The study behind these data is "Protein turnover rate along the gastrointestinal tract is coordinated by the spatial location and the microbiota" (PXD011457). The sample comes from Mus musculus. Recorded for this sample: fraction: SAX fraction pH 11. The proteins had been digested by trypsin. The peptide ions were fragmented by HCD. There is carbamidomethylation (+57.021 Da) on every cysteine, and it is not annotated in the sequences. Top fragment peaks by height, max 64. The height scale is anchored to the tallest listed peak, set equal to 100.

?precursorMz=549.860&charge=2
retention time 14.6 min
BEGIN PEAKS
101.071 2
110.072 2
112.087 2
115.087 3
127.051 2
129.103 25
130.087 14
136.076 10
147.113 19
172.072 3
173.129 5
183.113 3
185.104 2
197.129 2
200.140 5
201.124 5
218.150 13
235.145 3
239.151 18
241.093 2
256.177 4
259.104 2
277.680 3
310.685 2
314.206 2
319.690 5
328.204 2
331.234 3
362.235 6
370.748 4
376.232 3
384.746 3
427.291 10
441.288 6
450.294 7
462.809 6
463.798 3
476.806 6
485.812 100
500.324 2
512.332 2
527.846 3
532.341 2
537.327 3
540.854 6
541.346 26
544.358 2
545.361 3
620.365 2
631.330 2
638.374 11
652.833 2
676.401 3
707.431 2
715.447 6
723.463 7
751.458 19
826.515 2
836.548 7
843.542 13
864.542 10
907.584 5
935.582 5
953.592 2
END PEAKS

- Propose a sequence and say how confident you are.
  VRAARTLLAK
Confidence: 99%

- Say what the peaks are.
  541.35 -> precursor-17(2+), 129.10 -> y1-18, 147.11 -> y1, 751.46 -> b7-17, 239.15 -> b2-17, 130.09 -> y1-17, 843.54 -> y8, 218.15 -> y2, 638.37 -> b6-17, 864.54 -> b8-17, 427.29 -> y4-17, 540.85 -> precursor-18(2+), 476.81 -> b9(2+), 441.29 -> b8(2+), 935.58 -> b9-17, 200.14 -> y2-18, 201.12 -> y2-17, 319.69 -> b6-17(2+), 256.18 -> b2, 376.23 -> b7-17(2+), 277.68 -> b5(2+), 545.36 -> y5, 331.23 -> y3, 537.33 -> b5-17, 384.75 -> b7(2+), 314.21 -> y3-17, 328.20 -> b6(2+), 826.52 -> y8-17, 500.32 -> y9(2+), 112.09 -> imm R-17

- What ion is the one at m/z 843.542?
  The signal at m/z 843.542 is annotated y8: the last 8 residues (AARTLLAK), charge 1+.

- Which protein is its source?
  Nucleolin (Ncl, P09405), residues 391 to 400.

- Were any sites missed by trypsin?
  Missed after R2 and R5; count 2.